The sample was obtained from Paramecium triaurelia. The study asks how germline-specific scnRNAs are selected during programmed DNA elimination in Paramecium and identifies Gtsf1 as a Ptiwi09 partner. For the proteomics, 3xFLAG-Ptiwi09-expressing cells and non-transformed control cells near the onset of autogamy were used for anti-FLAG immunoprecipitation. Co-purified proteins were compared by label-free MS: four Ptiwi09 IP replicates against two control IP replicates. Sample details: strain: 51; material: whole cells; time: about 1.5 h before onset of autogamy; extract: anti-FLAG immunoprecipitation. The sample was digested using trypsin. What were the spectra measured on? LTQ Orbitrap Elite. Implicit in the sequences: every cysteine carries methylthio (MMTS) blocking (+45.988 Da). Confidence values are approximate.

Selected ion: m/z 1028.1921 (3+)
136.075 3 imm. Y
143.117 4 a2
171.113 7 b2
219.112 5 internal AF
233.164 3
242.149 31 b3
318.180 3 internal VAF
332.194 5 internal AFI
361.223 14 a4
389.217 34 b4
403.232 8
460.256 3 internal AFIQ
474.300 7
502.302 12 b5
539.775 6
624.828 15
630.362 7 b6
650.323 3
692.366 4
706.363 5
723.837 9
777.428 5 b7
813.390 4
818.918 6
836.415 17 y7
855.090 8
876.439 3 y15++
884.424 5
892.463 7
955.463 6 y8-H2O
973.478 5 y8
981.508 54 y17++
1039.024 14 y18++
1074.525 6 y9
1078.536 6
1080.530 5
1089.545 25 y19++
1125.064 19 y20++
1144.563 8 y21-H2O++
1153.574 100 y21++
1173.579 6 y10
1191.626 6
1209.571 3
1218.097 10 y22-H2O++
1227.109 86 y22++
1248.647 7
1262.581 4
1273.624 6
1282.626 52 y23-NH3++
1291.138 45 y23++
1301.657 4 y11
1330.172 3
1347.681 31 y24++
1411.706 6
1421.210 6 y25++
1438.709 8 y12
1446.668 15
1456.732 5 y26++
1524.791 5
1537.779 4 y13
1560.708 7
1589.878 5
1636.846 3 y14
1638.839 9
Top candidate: AVAFIQFGATDPIDVVHQVTHPDNTYVK
ID confidence: firm
Elemental formula: C141H212N36O42
Precursor error: -0.5 ppm
Matched intensity: 79%
Backbone bonds with an ion: 19 of 27
Protein match: Uncharacterized protein (PSON_ATCC_30995.1.T0090031, A0A8S1KQK5)
Protein positions: 1280-1307
Precursor neutral mass: 3081.554 Da